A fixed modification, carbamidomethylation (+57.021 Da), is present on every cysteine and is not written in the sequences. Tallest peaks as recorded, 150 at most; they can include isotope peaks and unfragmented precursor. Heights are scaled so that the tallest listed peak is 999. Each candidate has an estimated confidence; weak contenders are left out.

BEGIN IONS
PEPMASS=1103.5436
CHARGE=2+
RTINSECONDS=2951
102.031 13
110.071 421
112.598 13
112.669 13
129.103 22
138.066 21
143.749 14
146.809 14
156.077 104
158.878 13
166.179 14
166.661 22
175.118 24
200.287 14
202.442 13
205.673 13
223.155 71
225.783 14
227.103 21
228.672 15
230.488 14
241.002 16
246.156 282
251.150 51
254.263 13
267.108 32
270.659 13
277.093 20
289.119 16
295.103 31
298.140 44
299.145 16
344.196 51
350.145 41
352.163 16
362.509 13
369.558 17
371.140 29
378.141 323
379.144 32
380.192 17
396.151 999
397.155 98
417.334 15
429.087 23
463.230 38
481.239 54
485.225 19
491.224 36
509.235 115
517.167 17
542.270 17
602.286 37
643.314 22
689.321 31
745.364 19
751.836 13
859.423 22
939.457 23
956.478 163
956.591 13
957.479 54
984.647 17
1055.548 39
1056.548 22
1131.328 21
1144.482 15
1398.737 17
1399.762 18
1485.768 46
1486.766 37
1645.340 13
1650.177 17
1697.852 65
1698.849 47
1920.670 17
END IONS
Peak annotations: {"110.071": "Imm-H", "175.118": "y1", "223.155": "HI-CO internal", "246.156": "y2", "251.150": "HI internal", "267.108": "EH internal", "344.196": "PFV internal", "378.141": "b3-H2O", "379.144": "b3-H2O+i", "380.192": "EHI internal", "396.151": "b3", "397.155": "b3+i", "463.230": "HIPD internal", "481.239": "a4", "491.224": "b4-H2O", "509.235": "b4", "602.286": "y6", "689.321": "y7", "859.423": "y9", "939.457": "y10-NH3", "956.478": "y10", "957.479": "y10+i", "1055.548": "y11", "1056.548": "y11+i", "1398.737": "y14", "1485.768": "y15", "1486.766": "y15+i", "1697.852": "y17", "1698.849": "y17+i"}
First choice: EEHIPDSPFVVPVASPSGDAR
Confidence: almost certain, 99%
Other possibilities: none in contention
Modified residues: none
Error: +1.1 ppm
Matched intensity: 78%
Cleavages seen: 11 of 20
From protein: Filamin-A (FLNA, P21333)
Location: 2313-2333
Species: Homo sapiens
Neutral mass: 2205.073 Da
Order not shown by the fragments: E1-H3, P5-D6, P8-V10, V13-A14, P16-D19

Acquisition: The biological source of the sample is Homo sapiens. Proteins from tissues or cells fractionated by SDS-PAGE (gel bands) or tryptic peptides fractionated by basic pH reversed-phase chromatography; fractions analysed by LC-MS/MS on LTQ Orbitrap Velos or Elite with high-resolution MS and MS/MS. The method of fragmentation was HCD.